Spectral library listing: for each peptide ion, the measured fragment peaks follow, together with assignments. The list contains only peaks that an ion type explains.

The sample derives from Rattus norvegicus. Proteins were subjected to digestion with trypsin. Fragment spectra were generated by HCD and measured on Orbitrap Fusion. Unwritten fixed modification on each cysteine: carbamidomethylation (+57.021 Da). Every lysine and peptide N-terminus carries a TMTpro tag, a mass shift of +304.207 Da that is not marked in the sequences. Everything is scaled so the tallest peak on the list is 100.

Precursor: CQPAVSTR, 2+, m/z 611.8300
[
[158.092,15] y1-NH3
[175.119,100] y1
[259.140,12] y2-NH3
[305.214,34] tag ion
[346.172,9] y3-NH3
[363.199,23] y3
[437.250,10] a1
[465.245,33] b1
[593.303,64] b2
[630.356,49] y6
[758.414,19] y7
[761.392,23] b4
[832.466,8] a5
[860.459,19] b5
]
Reliability: confident

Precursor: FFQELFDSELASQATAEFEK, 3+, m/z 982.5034
[
[120.081,64] imm. F
[173.092,9] internal AT
[199.071,14] internal SE-H2O
[201.087,15] internal AE
[216.098,15] internal SQ
[217.082,14] internal SE
[263.102,8] internal FD
[287.135,8] internal ASQ
[305.214,23] tag ion
[451.319,74] y1
[452.282,32] b1
[562.351,8] y2-H2O
[580.361,55] y2
[599.350,23] b2
[727.403,13] b3
[727.429,38] y3
[856.451,100] b4
[927.508,21] y5
[969.533,85] b5
[1028.554,30] y6
[1099.591,21] y7
[1116.600,23] b6
[1227.653,15] y8
[1231.627,27] b7
[1318.660,8] b8
[1447.699,20] b9
]
Reliability: confident

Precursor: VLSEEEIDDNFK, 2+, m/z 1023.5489
[
[259.092,3] internal EE
[305.214,48] tag ion
[376.288,45] a1
[404.283,100] b1
[451.320,45] y1
[459.207,5] internal LSEE
[517.367,30] b2
[586.389,3] b3-H2O
[598.388,17] y2
[604.398,13] b3
[712.430,22] y3
[733.441,14] b4
[827.458,13] y4
[834.486,3] a5
[862.483,15] b5
[942.484,10] y5
[963.531,4] a6
[991.526,17] b6
[992.529,18] b6 M+1
[1015.041,4] p-NH3 2+
[1055.568,5] y6
[1056.570,5] y6 M+1
[1104.605,6] b7
[1105.611,7] b7 M+1
[1219.639,3] b8
[1334.662,5] b9
[1335.666,8] b9 M+1
]
Reliability: confident

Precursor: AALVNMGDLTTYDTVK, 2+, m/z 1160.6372
[
[136.076,4] imm. Y
[304.096,2] internal MGD
[305.214,36] tag ion
[348.256,24] a1
[376.251,75] b1
[380.145,2] internal TYD
[418.139,5] internal NMGD
[419.294,8] a2
[447.288,100] b2
[451.320,90] y1
[532.378,19] a3
[550.388,23] y2
[560.372,93] b3
[631.446,7] a4
[651.436,39] y3
[659.441,48] b4
[745.489,4] a5
[766.463,20] y4
[773.484,37] b5
[876.529,3] a6
[904.524,13] b6
[929.526,12] y5
[961.546,4] b7
[1030.573,12] y6
[1076.572,24] b8
[1131.621,9] y7
[1189.656,7] b9
[1244.705,6] y8
[1290.703,4] b10
[1416.753,3] y10
[1547.795,3] y11
[1661.835,4] y12
[1669.844,3] b13
]
Reliability: confident

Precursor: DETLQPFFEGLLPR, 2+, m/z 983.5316
[
[120.081,63] imm. F
[158.093,15] y1-NH3
[175.119,34] y1
[255.145,47] y2-NH3
[272.172,64] y2
[300.155,15] internal EGL
[305.214,77] tag ion
[385.256,26] y3
[392.196,14] internal PFF
[420.241,67] b1
[521.239,15] internal PFFE
[549.284,31] b2
[555.361,80] y5
[578.261,17] internal PFFEG
[650.331,33] b3
[691.344,16] internal PFFEGL
[763.416,38] b4
[891.474,97] b5
[974.529,15] p-H2O 2+
[1075.591,100] y9
[1546.823,45] y13
]
Reliability: confident

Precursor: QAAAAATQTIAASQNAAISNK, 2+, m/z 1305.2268
[
[305.214,47] tag ion
[405.278,15] a1
[433.273,77] b1
[451.320,62] y1
[476.315,9] a2
[504.310,59] b2
[547.352,12] a3
[565.363,28] y2
[575.347,80] b3
[618.389,8] a4
[635.367,6] y3-NH3
[646.384,76] b4
[652.395,100] y3
[689.426,6] a5
[717.421,72] b5
[765.478,33] y4
[788.458,53] b6
[836.515,24] y5
[871.496,7] b7-H2O
[889.506,23] b7
[907.552,16] y6
[999.552,11] b8-H2O
[1017.563,23] b8
[1021.596,18] y7
[1100.599,10] b9-H2O
[1118.611,18] b9
[1132.626,6] y8-NH3
[1149.649,6] y8
[1213.683,8] b10-H2O
[1231.697,16] b10
[1236.685,13] y9
[1284.724,6] b11-H2O
[1302.730,15] b11
[1307.722,11] y10
[1373.766,10] b12
[1378.760,19] y11
]
Reliability: confident